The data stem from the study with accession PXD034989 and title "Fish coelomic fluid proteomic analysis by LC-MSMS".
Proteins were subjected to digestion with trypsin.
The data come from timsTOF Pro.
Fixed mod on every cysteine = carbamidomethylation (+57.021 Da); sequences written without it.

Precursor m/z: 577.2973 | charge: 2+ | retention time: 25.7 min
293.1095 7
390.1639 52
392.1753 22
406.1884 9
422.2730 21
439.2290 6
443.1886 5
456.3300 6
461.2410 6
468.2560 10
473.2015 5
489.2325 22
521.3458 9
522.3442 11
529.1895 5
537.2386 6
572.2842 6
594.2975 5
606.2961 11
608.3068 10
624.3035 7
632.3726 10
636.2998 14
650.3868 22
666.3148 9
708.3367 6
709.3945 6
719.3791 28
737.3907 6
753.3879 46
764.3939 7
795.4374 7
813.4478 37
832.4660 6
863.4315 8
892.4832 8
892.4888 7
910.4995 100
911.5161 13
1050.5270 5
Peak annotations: y3 +FKK at 422.2730, y4 +V at 521.3458, y5 +E at 650.3868, y6 +Y at 813.4478, y7 +P at 910.4995, y5-18 at 632.3726, y6-18 at 795.4374, y7-18 at 892.4888, EPY internal at 390.1639, PYEV internal at 489.2325, PYEVF internal at 636.2998, PYEVFK internal at 764.3939
Leading candidate: NEPYEVFKK
Confidence: high
Not ruled out: -
Precursor mass error: -1.3 ppm; Intensity explained: 53%; Bonds covered: 5 of 8; Observed mass: 1152.580 Da; Order not shown by the fragments: N1-E2, F7-K9
Probable co-eluting peptide: GQHTLSLIQPTSPHSK (3+, m/z 577.64): y4 at 468.2560, b6 at 624.3035, b7 at 737.3907, y7 at 753.3879